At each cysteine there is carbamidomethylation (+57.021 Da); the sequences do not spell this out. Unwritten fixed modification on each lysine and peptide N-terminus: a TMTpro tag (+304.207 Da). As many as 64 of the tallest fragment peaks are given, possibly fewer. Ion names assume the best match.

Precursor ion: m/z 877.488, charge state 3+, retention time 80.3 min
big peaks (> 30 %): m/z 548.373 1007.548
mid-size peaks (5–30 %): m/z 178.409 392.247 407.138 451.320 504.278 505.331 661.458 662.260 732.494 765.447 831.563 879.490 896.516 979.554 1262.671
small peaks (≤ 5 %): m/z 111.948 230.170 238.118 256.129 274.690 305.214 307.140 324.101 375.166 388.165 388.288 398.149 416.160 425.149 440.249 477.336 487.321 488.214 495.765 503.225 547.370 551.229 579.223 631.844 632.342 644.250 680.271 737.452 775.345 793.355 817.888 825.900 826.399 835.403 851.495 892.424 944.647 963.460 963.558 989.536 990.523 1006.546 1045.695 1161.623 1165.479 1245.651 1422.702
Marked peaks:
| m/z | ion |
|---|---|
| 451.320 | y1 |
| 548.373 | y2 |
| 274.690 | y2++ |
| 661.458 | y3 |
| 732.494 | y4 |
| 831.563 | y5 |
| 944.647 | y6 |
| 1045.695 | y7 |
| 392.247 | b1 |
| 505.331 | b2 |
| 765.447 | b4 |
| 879.490 | b5 |
| 1007.548 | b6 |
| 1161.623 | b8 |
| 1262.671 | b9 |
| 1422.702 | b10 |
| 487.321 | b2-H2O |
| 989.536 | b6-H2O |
| 990.523 | b6-NH3 |
| 1245.651 | b9-NH3 |
| 477.336 | a2 |
| 737.452 | a4 |
| 851.495 | a5 |
| 979.554 | a6 |
| 238.118 | int(PGT-H2O) |
| 256.129 | int(PGT) |
| 324.101 | int(CY) |
| 375.166 | int(PYN) |
| 407.138 | int(TCY-H2O) |
| 416.160 | int(PGTC) |
| 425.149 | int(TCY) |
| 503.225 | int(PYNQ) |
| 579.223 | int(PGTCY) |
| 680.271 | int(PGTCYT) |
| 305.214 | whole tag |
Assignment: SLPYNQPGTCYTLVALPK
Estimated probability: 99%
Other contenders: none close
PTMs: only the fixed ones
Calculated monoisotopic mass: 2629.4435 Da
Share of listed intensity explained: 79%
Bond coverage: 15 of 17
Organism: Homo sapiens
Measured neutral mass: 2629.442 Da

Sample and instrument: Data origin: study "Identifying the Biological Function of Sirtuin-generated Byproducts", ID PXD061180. The analysed material came from Homo sapiens. Experimental condition: strain: HCT116; material: cell lysate; extract: soluble fraction after 48-58 °C heat gradient; multiplexed treatments: water control, O-acetyl-ADP-ribose, ADP-ribose, nicotinamide, NAD, AMP (1 mM each). Digestion protease: trypsin. Measured on Orbitrap Fusion Lumos (HCD).